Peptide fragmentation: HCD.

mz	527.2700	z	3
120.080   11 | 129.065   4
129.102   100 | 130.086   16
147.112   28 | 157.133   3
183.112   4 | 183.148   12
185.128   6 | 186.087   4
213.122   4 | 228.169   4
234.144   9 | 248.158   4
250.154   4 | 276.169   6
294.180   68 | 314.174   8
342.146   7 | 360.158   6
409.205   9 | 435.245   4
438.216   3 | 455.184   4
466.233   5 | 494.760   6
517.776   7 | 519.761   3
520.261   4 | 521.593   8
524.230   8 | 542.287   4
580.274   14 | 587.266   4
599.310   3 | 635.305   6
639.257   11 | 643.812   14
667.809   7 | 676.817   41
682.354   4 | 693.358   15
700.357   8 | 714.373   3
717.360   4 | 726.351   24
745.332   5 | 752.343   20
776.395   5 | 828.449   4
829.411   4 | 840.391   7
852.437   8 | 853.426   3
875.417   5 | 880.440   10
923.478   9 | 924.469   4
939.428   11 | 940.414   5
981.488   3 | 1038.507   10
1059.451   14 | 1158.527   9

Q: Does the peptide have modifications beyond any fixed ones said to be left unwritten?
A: The answer is no.

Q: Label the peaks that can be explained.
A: y1 +K (147.11), y2 +F (294.18), y3 +D (409.21), y4 +D (524.23), y5 +D (639.26), y6 +L (752.34), y7 +K (880.44), y8 +T (981.49), y9 +G (1038.51), y9++ (519.76), y13++ (676.82), y14++ +V (726.35), b2 +KV (228.17), b6 (542.29), b7 +G (599.31), b8 +T (700.36), b9 +K (828.45), b13++ (643.81), y1-H2O (129.10), y1-NH3 (130.09), y2-H2O (276.17), y13-H2O++ (667.81), b8-H2O (682.35), b13-NH3++ (635.31), precursor-NH3+++ (521.59), int(GA) (129.07), int(GGA) (186.09), imm. F (120.08), y9++ iso1 (520.26)

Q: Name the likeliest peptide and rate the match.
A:
1) KVGGAEGTKLDDDFK 99%